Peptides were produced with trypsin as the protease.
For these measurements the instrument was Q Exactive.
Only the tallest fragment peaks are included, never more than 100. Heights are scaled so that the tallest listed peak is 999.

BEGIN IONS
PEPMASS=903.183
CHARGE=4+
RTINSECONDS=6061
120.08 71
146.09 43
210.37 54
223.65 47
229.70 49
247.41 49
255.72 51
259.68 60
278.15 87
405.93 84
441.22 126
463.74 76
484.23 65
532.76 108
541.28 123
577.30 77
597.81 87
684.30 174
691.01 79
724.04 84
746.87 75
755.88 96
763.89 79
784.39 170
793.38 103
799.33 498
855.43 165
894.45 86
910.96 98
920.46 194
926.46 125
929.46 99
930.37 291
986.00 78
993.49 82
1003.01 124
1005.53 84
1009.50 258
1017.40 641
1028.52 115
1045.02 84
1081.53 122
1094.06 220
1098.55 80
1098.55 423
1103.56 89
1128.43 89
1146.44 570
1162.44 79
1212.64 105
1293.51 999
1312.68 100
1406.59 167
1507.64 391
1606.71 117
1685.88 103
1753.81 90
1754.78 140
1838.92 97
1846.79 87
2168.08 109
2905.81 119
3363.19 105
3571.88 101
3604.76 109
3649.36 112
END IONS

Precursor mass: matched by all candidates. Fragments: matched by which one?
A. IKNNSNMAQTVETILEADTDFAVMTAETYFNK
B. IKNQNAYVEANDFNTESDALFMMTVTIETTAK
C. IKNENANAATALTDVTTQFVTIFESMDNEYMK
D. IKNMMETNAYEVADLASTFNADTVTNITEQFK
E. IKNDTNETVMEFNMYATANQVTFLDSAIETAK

Final answer: C, IKNENANAATALTDVTTQFVTIFESMDNEYMK. Compare the matched b and y ions: 1 for A, 0 for B, 18 for C, 0 for D and 0 for E.

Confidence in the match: confident
Explained peaks:
| m/z | ion |
|---|---|
| 120.08 | immonium F |
| 278.15 | y2 |
| 441.22 | y3 |
| 463.74 | b9^2 |
| 597.81 | b12-NH3^2 |
| 684.30 | y5 |
| 763.89 | b15^2 |
| 784.39 | b7 |
| 799.33 | y6 |
| 855.43 | b8 |
| 920.46 | b18-NH3^2 |
| 926.46 | b9 |
| 930.37 | y7 |
| 993.49 | b19-H2O^2 |
| 1009.50 | b10-H2O |
| 1017.40 | y8 |
| 1081.53 | b11-NH3 |
| 1094.06 | b21-NH3^2 |
| 1098.55 | b11 |
| 1128.43 | y9-H2O |
| 1146.44 | y9 |
| 1293.51 | y10 |
| 1312.68 | b13 |
| 1406.59 | y11 |
| 1507.64 | y12 |
| 1606.71 | y13 |
| 1838.92 | b18-H2O |